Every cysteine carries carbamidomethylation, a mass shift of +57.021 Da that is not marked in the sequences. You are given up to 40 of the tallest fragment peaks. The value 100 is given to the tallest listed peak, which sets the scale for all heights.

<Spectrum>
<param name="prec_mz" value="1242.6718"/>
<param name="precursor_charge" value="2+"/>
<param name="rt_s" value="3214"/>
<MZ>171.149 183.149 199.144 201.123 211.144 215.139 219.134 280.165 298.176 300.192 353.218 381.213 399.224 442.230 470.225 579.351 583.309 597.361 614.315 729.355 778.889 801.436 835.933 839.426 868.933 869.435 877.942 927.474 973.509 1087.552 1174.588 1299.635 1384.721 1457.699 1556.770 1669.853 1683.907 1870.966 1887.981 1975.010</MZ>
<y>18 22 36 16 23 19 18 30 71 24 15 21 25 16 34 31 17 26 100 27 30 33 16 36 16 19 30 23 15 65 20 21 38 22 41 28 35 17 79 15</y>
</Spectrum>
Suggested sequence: VVTPLSPPTNLHLEANPDTGVLTV
Chance of being right: 90%
Modifications: none; Elemental formula: C111H182N28O36; Theoretical neutral mass: 2483.3272 Da; Bonds covered: 6 of 23; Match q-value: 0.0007; Neutral mass: 2483.329 Da; Cleavage: one end was not made by the enzyme
Peak identities: 219.134 y2; 801.436 y8; 1887.981 y18; 1975.010 y19; 199.144 b2; 300.192 b3; 597.361 b6; 1683.907 b16; 201.123 y2-18; 1870.966 y18-17; 579.351 b6-18; 171.149 a2; 280.165 internal VTP-18; 298.176 internal VTP; 399.224 internal TPLS; 470.225 internal PDTGV; 583.309 internal PDTGVL

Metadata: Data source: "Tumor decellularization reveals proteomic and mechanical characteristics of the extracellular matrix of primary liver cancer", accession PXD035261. Sample origin: Homo sapiens. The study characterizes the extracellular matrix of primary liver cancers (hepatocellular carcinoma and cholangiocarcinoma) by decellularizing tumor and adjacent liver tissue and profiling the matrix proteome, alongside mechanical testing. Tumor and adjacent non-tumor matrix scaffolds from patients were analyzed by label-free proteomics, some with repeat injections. Proteolysis was carried out with trypsin. These are HCD spectra acquired on Orbitrap Fusion Lumos.